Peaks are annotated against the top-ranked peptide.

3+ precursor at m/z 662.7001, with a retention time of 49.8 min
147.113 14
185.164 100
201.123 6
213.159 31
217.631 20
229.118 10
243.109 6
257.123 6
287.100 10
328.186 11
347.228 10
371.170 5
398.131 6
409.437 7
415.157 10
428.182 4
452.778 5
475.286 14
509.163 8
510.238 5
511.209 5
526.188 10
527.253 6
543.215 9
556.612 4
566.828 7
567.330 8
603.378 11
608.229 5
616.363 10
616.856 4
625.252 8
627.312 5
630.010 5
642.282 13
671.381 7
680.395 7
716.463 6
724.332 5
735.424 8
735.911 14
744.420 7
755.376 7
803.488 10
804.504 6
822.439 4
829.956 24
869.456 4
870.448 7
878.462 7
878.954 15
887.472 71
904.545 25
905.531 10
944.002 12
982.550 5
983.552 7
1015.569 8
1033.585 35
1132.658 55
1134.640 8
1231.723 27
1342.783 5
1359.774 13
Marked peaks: 147.113 is y1, 347.228 is y3, 475.286 is y4, 603.378 is y5, 716.463 is y6, 803.488 is y7, 904.545 is y8, 452.778 is y8++, 1033.585 is y9, 1132.658 is y10, 566.828 is y10++, 1231.723 is y11, 616.363 is y11++, 1359.774 is y12, 680.395 is y12++, 744.420 is y13++, 829.956 is y15++, 887.472 is y16++, 944.002 is y17++, 213.159 is b2, 328.186 is b3, 627.312 is b6, 755.376 is b7, 1015.569 is y9-H2O, 671.381 is y12-H2O++, 735.424 is y13-H2O++, 735.911 is y13-NH3++, 878.462 is y16-H2O++, 878.954 is y16-NH3++, 185.164 is a2, 201.123 is int SL, 229.118 is int LN(+0.98), 243.109 is int NQ, 257.123 is int QQ, 287.100 is int N(+0.98)GN, 415.157 is int N(+0.98)GNQ, 567.330 is y10++ isotope
Candidates:
* VLN(+0.98)GNQQVVETSLKQTVK (firm)
Modified residues: deamidation on N3 | Chemical formula: C85H148N24O30 | Intensity explained: 77% | Bonds covered: 15 of 17 | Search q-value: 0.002 | Protein match: FMR1-interacting protein NUFIP2 (Nufip2, Q5F2E7) | Organism: Mus musculus | Measured neutral mass: 1985.078 Da

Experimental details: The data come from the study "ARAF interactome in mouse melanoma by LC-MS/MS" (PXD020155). Taxon: Mus musculus. Recorded for this sample: strain: NRAS-mutated mouse melanoma cells; material: cultured melanoma cells; medium: HAM F-12 with 10% fetal bovine serum; extract: anti-ARAF immunoprecipitation, on-bead tryptic digest. Peptides were generated by digestion with trypsin. Setup: Q Exactive HF-X, HCD.